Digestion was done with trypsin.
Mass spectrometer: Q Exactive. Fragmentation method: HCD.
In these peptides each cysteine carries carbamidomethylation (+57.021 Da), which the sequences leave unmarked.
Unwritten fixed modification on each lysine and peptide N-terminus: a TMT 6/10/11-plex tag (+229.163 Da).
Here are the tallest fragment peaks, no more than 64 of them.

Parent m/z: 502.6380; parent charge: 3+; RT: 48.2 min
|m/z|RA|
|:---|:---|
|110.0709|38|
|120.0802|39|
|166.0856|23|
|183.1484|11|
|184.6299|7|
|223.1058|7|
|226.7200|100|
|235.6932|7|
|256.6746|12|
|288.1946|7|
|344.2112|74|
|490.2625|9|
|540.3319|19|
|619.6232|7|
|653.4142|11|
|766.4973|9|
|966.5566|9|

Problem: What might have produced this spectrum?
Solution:
- NPVLLLHPLGGF: 99%

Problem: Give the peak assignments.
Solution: [(166.09, "y1"), (223.11, "y2"), (490.26, "y5"), (344.21, "b1"), (540.33, "b3"), (653.41, "b4"), (766.50, "b5"), (110.07, "immonium H"), (120.08, "immonium F")]

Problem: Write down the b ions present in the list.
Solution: b1, b3, b4 and b5.

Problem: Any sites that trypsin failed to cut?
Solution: No, none.

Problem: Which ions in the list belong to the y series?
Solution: y1, y2 and y5.

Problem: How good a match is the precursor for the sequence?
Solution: The computed m/z is 502.6396; the error is therefore -3.1 ppm.